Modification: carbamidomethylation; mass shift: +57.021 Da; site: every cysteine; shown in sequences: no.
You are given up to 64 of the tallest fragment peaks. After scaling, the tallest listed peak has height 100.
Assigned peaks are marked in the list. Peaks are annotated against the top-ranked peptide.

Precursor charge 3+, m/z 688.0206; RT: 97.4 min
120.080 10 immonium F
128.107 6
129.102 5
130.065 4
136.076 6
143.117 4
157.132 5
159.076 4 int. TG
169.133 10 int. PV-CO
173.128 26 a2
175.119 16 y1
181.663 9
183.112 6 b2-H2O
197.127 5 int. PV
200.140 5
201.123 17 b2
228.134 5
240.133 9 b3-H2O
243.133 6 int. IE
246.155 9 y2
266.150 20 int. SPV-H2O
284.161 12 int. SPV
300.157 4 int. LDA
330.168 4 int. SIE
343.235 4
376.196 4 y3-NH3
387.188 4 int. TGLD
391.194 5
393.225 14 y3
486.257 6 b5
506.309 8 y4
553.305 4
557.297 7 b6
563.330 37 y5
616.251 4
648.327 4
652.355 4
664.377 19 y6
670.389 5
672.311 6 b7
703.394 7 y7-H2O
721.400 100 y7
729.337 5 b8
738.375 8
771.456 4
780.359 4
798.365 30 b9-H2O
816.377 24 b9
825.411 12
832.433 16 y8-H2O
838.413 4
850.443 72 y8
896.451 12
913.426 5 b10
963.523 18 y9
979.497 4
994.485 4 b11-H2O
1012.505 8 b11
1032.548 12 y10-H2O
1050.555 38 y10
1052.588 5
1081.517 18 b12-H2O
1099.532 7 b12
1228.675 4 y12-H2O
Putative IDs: {"VTGLDADGSPVSIEGTGLFAR": "99%"}
Modifications: none
Share of listed intensity explained: 83%
Backbone bonds with an ion: 17 of 20
Protein match: Peptide deformylase (def, P9WIJ3)
Residues: 124-144
Residues whose order the peaks leave open: V1-T2, G3-D5

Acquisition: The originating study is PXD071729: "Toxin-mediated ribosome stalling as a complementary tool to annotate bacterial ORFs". The specimen is from Mycobacterium tuberculosis H37Rv. The digest was prepared with trypsin. Instrument used: Orbitrap Eclipse.